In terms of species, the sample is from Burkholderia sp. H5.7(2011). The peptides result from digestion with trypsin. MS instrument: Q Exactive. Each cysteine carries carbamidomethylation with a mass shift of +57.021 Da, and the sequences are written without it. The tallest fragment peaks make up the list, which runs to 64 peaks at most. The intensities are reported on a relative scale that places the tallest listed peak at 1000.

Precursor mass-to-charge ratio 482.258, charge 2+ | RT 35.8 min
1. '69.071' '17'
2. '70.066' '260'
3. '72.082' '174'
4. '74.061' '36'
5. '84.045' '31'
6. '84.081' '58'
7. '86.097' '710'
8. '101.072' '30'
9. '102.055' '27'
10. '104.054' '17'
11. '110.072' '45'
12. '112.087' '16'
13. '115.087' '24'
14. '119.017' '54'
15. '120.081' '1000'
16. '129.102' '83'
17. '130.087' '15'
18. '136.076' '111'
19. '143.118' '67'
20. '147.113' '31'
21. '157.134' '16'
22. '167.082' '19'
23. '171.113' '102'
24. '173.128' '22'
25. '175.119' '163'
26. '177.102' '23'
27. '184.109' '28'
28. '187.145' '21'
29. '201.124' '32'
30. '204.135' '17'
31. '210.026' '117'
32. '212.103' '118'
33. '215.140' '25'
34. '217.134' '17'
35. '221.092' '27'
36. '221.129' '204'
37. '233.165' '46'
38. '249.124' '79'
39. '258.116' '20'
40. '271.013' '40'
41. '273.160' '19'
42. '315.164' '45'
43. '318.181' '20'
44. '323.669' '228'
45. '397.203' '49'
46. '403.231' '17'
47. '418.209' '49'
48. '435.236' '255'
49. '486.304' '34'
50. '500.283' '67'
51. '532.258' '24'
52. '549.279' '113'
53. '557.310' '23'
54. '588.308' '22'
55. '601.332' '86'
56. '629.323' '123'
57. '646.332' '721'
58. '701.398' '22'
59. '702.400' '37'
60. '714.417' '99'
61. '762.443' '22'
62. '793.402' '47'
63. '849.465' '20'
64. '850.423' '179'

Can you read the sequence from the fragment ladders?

Precursor m/z = 482.258, charge = 2+, neutral mass = 962.501 Da.

y ions, from the C-terminus, starting at water plus a proton (19.018):
y1 175.119: +156.101 = R
y3 435.236: +260.117 = a gap consistent with L/I + M(+15.99), or P + Y
y4 549.279: +114.043 = N
y5 646.332: +97.053 = P
y6 793.402: +147.070 = F
y7 850.423: +57.021 = G
Final y -> MH+: 113.09 = L/I

In the b series, reading runs from the N-terminus and begins at a proton (1.007):
b2 171.113: +170.106 = a gap consistent with A + V, or G + L/I
b3 318.181: +147.068 = F

The steps fix LGFPN(260.117 Da)R, where a mass stands for residues that they leave open. I and L are not distinguished.

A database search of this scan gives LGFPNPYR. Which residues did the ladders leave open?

260.117 = PY (calculated 260.116)
Total: 962.497 Da calculated, 962.501 Da from the precursor.

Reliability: confident, 99%
Peak assignments: 175.119 y1, 435.236 y3, 549.279 y4, 646.332 y5, 323.669 y5^2, 793.402 y6, 397.203 y6^2, 850.423 y7, 171.113 b2, 318.181 b3, 418.209 y3-NH3, 532.258 y4-NH3, 143.118 a2, 184.109 int(PN-CO), 212.103 int(PN), 70.066 imm P, 86.097 imm L/I, 112.087 imm R-NH3, 120.081 imm F, 136.076 imm Y